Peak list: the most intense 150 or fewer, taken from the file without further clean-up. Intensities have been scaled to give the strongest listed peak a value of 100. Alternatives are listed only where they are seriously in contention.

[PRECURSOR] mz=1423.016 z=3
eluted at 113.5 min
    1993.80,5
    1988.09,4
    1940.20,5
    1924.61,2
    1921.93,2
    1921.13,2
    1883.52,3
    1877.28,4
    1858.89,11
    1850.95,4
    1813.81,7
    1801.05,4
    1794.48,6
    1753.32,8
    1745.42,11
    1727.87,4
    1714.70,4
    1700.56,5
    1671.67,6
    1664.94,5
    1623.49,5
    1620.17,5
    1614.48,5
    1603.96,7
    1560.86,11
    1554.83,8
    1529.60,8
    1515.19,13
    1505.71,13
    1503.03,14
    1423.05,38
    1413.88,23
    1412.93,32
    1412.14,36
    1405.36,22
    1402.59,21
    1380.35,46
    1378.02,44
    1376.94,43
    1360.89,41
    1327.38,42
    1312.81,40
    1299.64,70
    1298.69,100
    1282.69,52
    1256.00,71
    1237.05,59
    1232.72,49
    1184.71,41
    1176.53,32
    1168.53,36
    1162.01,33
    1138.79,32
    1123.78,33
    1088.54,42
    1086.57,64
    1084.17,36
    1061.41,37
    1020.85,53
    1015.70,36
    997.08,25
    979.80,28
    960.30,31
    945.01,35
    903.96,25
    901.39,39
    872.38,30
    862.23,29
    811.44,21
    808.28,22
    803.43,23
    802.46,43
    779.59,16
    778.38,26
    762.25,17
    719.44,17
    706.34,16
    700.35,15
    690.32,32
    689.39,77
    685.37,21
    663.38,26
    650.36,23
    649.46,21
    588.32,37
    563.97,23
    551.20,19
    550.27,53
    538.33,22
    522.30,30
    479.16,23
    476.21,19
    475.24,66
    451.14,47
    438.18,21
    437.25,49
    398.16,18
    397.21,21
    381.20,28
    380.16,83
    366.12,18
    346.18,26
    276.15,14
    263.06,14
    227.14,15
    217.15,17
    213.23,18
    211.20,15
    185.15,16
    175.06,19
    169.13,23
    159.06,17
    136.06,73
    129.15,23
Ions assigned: 136.06 is Y immonium, 175.06 is y1, 217.15 is b2, 380.16 is b3, 381.20 is b3 M+1, 475.24 is y4, 476.21 is y4 M+1, 479.16 is b4, 522.30 is a5, 550.27 is b5, 551.20 is b5 M+1, 588.32 is y5, 649.46 is b11++, 663.38 is b6, 689.39 is y6, 690.32 is y6 M+1, 706.34 is y13++, 778.38 is b7, 802.46 is y7, 803.43 is y7 M+1, 808.28 is y22+++, 901.39 is y8, 960.30 is y17++, 1086.57 is y10, 1168.53 is b10, 1282.69 is b24++, 1298.69 is y12, 1299.64 is y12 M+1, 1376.94 is y26++, 1412.14 is y27++, 1620.17 is b30++, 1671.67 is y31++, 1745.42 is y32++
Matches:
1. LCYVALDFENEM[Oxidation]ATAASSSSLEKSYELPDGQVITIGNER (confidence 90%)
Mods: oxidation on M12 | Chemical formula: C183H288N46O67S2 | Explained intensity: 41% | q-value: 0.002

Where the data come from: The origin of the sample is Mus musculus. Enzymatic digestion was performed using trypsin. Setup: Orbitrap Fusion, HCD. Fragment masses are of low resolution, good to about 0.5 m/z.